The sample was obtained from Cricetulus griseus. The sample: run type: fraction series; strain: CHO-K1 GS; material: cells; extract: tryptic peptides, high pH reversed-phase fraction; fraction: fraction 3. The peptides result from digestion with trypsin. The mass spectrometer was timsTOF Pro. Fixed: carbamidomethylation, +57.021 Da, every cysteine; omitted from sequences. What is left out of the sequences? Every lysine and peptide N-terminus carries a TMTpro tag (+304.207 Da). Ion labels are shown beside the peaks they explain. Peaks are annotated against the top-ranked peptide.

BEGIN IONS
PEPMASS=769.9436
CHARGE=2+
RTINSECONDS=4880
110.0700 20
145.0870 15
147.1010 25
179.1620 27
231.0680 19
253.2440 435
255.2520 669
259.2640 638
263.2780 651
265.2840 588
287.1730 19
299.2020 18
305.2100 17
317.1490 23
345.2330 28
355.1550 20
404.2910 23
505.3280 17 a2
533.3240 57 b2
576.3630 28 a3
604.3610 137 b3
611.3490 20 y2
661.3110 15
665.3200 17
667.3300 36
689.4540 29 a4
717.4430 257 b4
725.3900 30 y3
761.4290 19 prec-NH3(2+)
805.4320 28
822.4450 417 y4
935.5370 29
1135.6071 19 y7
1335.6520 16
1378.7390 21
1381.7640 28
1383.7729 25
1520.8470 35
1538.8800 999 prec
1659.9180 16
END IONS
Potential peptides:
1) VEAIPNCK (0.99)
PTMs: only the fixed ones; Calculated monoisotopic mass: 1537.8783 Da; Mass error: -3.7 ppm; Share of listed intensity explained: 37%; Bond coverage: 6 of 7; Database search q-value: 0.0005; Observed mass: 1537.873 Da; Stretches of unproven order: C7-K8